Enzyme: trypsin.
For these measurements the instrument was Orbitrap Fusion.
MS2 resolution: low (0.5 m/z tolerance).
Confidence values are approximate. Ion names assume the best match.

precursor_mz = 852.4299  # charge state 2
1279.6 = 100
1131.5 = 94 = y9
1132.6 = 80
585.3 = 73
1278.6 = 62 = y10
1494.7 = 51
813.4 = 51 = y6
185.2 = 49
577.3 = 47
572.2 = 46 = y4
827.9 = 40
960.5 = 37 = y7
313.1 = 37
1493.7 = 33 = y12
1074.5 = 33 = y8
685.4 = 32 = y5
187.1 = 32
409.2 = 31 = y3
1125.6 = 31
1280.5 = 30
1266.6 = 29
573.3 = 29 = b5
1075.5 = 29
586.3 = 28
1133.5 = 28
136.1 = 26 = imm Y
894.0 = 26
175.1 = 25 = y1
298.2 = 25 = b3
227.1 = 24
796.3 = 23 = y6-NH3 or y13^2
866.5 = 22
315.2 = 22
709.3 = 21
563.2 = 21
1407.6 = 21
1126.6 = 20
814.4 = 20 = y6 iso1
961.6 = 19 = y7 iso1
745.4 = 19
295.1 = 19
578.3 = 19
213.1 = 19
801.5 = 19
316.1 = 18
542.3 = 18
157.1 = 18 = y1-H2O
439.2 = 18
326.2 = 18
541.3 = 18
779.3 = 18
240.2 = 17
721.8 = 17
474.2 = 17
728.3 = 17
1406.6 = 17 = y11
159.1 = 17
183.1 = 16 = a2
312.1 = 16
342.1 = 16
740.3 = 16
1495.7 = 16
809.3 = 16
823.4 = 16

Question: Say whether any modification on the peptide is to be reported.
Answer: Nope.

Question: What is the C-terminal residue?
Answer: The residue is arginine (R).

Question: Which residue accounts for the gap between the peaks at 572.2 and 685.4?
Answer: The gap comes to 113.2. The residue that fits is leucine or isoleucine (L/I), residue mass 113.1.

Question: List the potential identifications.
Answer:
#1 LPSQFGNFQIYAYR: secure, 99%

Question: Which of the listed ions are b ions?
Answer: b3 and b5.